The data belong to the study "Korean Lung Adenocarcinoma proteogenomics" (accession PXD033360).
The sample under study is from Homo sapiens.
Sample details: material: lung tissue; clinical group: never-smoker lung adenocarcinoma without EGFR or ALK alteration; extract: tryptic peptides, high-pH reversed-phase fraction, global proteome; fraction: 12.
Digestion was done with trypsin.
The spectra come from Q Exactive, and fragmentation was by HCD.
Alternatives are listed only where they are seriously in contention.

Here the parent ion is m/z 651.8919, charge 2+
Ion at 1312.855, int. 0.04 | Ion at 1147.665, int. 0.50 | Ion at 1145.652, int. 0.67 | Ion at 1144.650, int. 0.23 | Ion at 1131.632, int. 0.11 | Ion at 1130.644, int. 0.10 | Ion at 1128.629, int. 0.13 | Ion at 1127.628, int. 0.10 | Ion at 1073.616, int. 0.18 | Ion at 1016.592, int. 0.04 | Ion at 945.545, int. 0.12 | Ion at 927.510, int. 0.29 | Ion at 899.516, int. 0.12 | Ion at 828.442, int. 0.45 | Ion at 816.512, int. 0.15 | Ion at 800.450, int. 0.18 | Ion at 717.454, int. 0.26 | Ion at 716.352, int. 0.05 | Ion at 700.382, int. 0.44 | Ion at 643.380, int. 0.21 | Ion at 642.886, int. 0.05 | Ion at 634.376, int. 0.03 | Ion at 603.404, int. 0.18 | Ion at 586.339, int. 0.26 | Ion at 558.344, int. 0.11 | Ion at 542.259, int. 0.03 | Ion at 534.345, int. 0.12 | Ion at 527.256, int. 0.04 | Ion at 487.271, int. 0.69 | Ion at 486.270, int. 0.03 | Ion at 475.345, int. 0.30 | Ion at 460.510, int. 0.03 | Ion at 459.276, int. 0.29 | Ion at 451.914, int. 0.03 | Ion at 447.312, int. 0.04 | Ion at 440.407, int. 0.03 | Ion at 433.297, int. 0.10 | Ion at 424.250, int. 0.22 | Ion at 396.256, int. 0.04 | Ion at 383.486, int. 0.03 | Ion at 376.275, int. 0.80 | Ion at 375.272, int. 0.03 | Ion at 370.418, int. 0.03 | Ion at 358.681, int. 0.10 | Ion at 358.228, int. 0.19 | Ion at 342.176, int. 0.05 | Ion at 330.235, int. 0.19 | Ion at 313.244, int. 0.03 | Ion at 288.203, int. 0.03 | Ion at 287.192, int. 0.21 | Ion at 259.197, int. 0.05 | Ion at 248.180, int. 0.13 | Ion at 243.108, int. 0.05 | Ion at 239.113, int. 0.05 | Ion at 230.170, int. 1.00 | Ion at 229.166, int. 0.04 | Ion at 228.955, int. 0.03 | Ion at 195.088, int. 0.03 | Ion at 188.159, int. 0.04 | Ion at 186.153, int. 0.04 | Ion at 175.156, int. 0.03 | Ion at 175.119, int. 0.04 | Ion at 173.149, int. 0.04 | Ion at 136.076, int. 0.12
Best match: [TMT6plex]-GAEVNQVK[TMT6plex] [99%]
Modified residues: a TMT 6/10/11-plex tag on the N-terminus and a TMT 6/10/11-plex tag on K8
Chemical formula: C51[13C]8H101N13[15N]2O17
Monoisotopic mass: 1301.7709 Da
Error: -1.3 ppm
Intensity explained: 61%
Bond coverage: 7 of 7
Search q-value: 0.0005
Source protein: Unconventional myosin-Ib (MYO1B, O43795)
Organism: Homo sapiens
Precursor neutral mass: 1301.769 Da
Residues whose order the peaks leave open: none
Explained peaks:
230.170 → whole tag
243.108 → int(NQ)
259.197 → a1+
287.192 → b1+
330.235 → a2+
342.176 → int(VNQ)
358.228 → b2+
376.275 → y1+
459.276 → a3+
475.345 → y2+
487.271 → b3+
558.344 → a4+
586.339 → b4+
603.404 → y3+
642.886 → parent-H2O++
643.380 → parent-NH3++
700.382 → b5+
800.450 → a6+
816.512 → y5+
828.442 → b6+
899.516 → a7+
927.510 → b7+
1016.592 → y7+